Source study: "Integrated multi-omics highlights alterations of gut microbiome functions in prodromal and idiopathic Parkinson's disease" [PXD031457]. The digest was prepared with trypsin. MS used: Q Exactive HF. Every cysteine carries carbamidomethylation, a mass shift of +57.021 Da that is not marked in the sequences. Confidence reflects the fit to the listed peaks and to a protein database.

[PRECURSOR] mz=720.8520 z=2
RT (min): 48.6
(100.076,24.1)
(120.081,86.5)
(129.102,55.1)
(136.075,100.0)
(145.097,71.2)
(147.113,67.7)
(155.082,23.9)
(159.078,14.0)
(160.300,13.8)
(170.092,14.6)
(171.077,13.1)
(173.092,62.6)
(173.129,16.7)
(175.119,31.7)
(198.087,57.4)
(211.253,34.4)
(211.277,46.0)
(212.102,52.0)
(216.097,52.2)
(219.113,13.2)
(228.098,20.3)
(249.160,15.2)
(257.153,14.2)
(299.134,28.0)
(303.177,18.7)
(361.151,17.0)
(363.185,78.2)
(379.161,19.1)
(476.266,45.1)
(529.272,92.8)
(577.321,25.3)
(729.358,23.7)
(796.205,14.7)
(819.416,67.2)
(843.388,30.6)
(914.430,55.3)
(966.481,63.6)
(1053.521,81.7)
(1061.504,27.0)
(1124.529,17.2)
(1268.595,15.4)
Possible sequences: {"ATGSASFNQTLSEK": "99%"}
Chemical formula: C60H97N17O24 | Precursor error: +0.1 ppm | Explained intensity: 59% | Cleavages seen: 8 of 13
Explained peaks: {"y1": 147.113, "y3": 363.185, "y4": 476.266, "y5": 577.321, "y7": 819.416, "y8": 966.481, "y9": 1053.521, "y12": 1268.595, "b2": 173.092, "y1-H2O": 129.102, "b2-H2O": 155.082, "b3-H2O": 212.102, "b4-H2O": 299.134, "b11-NH3": 1061.504, "a2": 145.097, "internal-GSA-H2O": 198.087, "internal-GSA": 216.097, "imm. F": 120.081}